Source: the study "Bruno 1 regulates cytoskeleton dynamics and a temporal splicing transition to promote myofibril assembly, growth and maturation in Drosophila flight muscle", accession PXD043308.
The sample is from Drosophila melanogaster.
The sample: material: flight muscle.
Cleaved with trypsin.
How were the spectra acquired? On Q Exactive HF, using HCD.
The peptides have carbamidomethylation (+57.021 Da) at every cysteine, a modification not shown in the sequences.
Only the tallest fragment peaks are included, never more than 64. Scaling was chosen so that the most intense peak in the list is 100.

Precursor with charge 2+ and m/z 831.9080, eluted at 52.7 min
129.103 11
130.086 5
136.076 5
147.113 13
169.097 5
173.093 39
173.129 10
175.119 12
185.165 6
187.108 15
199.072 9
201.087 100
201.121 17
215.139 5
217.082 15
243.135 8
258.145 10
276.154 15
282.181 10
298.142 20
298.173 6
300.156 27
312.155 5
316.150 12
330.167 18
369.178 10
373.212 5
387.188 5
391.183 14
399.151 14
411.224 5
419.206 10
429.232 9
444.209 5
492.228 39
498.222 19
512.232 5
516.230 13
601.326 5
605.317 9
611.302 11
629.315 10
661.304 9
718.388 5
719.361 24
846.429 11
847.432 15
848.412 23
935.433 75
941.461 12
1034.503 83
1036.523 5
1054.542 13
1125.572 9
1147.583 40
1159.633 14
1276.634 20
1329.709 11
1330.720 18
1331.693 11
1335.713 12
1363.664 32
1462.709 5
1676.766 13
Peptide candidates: {"AEVSEIVSENITDEK": "very high"}
PTMs: none
Elemental formula: C69H115N17O30
Protein: Stretchin-Mlck, isoform U (Strn-Mlck, A0A0B4KG35)
Measured neutral mass: 1661.801 Da
Labelled peaks:
b2 201.09
y9 1034.50
y8 935.43
y10 1147.58
a2 173.09
y4 492.23
y12 1363.66
b3 300.16
y6 719.36
y7 848.41
internal-EVS-18 298.14
y11 1276.63
b5-18 498.22
internal-SEI 330.17
internal-VS 187.11
internal-SE 217.08
y2 276.15
y3 391.18
y1 147.11
b5 516.23
internal-EVS 316.15
y1-18 129.10
b6-18 611.30
b4-18 369.18
y2-18 258.15
b6 629.32
y5 605.32
internal-VSEI 429.23
internal-SE-18 199.07
internal-EI 243.14
internal-VS-18 169.10
internal-SEI-18 312.16
b4 387.19
internal-IT 215.14
y1-17 130.09
internal-SENI 444.21